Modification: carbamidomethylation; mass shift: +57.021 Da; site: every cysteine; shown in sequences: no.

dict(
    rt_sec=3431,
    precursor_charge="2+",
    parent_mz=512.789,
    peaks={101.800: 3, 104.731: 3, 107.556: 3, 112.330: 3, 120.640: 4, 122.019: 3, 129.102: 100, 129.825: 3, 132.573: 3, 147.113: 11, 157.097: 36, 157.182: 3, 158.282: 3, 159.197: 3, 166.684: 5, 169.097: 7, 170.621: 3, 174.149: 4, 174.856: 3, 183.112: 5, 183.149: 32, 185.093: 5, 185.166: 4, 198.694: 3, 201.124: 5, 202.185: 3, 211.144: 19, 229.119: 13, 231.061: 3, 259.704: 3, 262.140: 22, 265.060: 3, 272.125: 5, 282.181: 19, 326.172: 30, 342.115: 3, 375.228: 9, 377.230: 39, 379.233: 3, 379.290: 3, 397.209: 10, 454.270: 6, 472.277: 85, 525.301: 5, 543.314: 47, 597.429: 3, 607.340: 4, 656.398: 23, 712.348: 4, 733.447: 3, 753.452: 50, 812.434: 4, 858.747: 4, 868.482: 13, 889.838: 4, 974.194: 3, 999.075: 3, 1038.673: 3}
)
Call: (+43.01)-IDPLAPLDK [99%]
Chemical formula: C46H77N11O15
Calculated mass: 1023.5601 Da
Intensity explained: 83%
Peaks accounted for: {"147.113": "y1", "262.140": "y2", "375.228": "y3", "472.277": "y4", "543.314": "y5", "656.398": "y6", "753.452": "y7", "377.230": "y7(2+)", "868.482": "y8", "157.097": "b1", "272.125": "b2", "454.270": "y4-H2O", "525.301": "y5-H2O", "129.102": "a1", "169.097": "internal AP", "183.149": "internal PL-CO", "201.124": "internal LD-CO", "211.144": "internal PL", "229.119": "internal LD", "282.181": "internal PLA", "326.172": "internal DPL", "379.233": "internal PLAP", "397.209": "internal DPLA"}

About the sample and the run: The biological source of the sample is Homo sapiens. Experimental condition: clinical group: histologically normal; time: adult; material: esophagus; extract: basic reversed-phase peptide fractionation; method: basic reversed-phase fractionation, LTQ Orbitrap Velos; fraction: 06. The enzyme used for digestion was trypsin. How were the ions fragmented? By HCD.